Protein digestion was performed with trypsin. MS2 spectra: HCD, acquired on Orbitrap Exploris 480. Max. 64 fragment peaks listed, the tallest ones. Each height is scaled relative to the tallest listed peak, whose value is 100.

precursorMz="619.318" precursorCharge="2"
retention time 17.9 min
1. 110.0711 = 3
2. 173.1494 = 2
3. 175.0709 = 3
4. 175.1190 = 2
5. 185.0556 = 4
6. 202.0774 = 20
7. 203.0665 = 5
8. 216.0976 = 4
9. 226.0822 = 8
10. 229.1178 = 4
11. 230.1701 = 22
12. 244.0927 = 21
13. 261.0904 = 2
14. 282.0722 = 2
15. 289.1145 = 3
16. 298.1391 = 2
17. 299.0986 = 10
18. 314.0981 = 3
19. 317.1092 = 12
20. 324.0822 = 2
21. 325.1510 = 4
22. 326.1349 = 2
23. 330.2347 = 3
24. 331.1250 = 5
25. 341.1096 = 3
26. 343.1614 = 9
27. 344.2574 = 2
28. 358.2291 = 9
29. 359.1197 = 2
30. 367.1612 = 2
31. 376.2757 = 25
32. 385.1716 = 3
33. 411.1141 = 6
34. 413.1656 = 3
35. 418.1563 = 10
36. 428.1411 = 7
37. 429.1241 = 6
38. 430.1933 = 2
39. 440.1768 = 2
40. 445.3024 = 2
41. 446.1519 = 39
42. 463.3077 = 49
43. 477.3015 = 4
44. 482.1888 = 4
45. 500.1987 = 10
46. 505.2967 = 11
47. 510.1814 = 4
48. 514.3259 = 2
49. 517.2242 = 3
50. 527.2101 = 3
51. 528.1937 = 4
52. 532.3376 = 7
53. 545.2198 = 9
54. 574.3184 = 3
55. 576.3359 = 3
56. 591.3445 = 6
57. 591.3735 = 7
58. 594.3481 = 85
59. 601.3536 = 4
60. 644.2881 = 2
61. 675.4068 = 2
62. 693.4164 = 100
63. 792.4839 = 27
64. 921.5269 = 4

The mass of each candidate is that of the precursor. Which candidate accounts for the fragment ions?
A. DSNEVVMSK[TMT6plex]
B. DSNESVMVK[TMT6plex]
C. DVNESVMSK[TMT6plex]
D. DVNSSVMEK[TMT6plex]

A; DSNEVVMSK[TMT6plex]. Totals of matched b and y ions: 11 for A, 6 for B, 6 for C and 1 for D.

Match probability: 99%
Peak assignments: 693.4164 y4, 594.3481 y3, 463.3077 y2, 446.1519 b4, 792.4839 y5, 376.2757 y1, 230.1701 tag ion, 244.0927 NE internal, 317.1092 b3, 299.0986 b3-H2O, 418.1563 a4, 545.2198 b5, 343.1614 NEV internal, 226.0822 NE-H2O internal, 428.1411 b4-H2O, 429.1241 b4-NH3, 331.1250 SNE internal, 203.0665 b2, 185.0556 b2-H2O, 216.0976 NE-CO internal, 528.1937 b5-NH3, 325.1510 NEV-H2O internal, 921.5269 y6, 229.1178 EV internal, 527.2101 b5-H2O, 175.0709 a2, 517.2242 a5, 576.3359 y3-H2O, 289.1145 a3, 675.4068 y4-H2O, 430.1933 SNEV internal, 644.2881 b6